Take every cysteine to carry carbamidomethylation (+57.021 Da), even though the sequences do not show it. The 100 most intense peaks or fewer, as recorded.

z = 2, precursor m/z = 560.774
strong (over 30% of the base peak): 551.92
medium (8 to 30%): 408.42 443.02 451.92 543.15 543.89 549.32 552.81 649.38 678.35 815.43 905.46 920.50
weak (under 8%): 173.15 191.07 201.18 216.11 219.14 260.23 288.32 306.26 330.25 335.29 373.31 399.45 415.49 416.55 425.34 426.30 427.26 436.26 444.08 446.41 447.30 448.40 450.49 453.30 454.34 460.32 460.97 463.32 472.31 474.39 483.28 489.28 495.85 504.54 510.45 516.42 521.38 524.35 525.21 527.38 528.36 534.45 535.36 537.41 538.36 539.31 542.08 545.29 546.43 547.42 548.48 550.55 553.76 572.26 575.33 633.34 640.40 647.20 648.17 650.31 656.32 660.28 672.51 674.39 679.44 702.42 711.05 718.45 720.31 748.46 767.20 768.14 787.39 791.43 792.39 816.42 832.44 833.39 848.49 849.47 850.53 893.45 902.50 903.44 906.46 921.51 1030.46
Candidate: TNNLETCLR [99%]
Elemental formula: C44H77N15O17S
Theoretical neutral mass: 1119.5343 Da
Backbone bonds with an ion: 6 of 8
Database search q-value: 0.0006
Neutral mass: 1119.533 Da
Order taken from the database: T1-N2, L8-R9
Interpreted peaks:
ion	m/z
y2	288.32
y3	448.40
y4	549.32
y5	678.35
y6	791.43
y7	905.46
b2	216.11
b3	330.25
b6-NH3	656.32
b7-H2O	815.43
parent-H2O(2+)	551.92
y5 iso1	679.44
y6 iso1	792.39
y7 iso1	906.46

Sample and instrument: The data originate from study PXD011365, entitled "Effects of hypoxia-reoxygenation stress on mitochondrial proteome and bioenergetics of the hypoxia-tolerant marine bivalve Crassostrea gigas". This one is from Magallana gigas. Sample details: material: gill mitochondria; extract: phosphoprotein-enriched mitochondrial proteins. Digestion was done with trypsin. Low-resolution MS/MS; allow 0.5 m/z on fragment masses.